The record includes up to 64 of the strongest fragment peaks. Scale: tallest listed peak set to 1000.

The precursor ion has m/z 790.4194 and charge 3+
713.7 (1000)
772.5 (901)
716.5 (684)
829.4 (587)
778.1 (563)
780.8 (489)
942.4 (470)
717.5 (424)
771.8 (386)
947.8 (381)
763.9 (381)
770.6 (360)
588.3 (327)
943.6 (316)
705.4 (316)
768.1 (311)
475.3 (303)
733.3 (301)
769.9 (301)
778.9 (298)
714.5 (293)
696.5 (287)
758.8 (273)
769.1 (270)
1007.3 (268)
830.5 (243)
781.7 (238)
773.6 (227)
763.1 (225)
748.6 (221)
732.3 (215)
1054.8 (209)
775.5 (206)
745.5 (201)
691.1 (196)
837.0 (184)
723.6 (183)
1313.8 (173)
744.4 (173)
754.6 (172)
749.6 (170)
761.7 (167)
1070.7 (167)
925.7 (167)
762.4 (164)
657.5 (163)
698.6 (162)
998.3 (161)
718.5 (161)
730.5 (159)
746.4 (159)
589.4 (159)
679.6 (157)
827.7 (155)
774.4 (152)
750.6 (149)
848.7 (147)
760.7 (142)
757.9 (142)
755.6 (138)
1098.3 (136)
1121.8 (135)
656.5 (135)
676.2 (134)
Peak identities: y(4) (475.3) | y(5) +I (588.3) | y(6) +Q (716.5) | y(7) +L (829.4) | y(8) +L (942.4) | y(15)^2 (837.0) | y(18)^2 +LNL (1007.3) | b(6) (696.5) | b(12) (1313.8) | b(12)^2 (657.5) | b(13)^2 +I (713.7) | b(14)^2 +L (770.6) | b(17)^2 +LQI (947.8) | y(5) iso1 (589.4) | y(7) iso1 (830.5) | y(8) iso1 (943.6)
Candidates:
1) NQILNLTTDN(+0.98)ANILLQIDNAR with an M+1 precursor | 85%
Modified residues: deamidation on N10 | Elemental formula: C100H170N30O36 | Intensity explained: 34% | Cleavages seen: 8 of 20 | Residues the ladder does not order: N1-I3, L4-L6, T7-N12, D18-R21

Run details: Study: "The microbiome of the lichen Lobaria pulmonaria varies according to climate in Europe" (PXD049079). The biological source of the sample is Lobaria pulmonaria. Experimental condition: material: lichen thallus; extract: SDS-PAGE gel band tryptic digest. The proteins were cleaved with trypsin. The fragmentation method was CID, and the measurements were made on LTQ Orbitrap Elite. Fragments were measured at unit resolution, so match them within 0.5 m/z.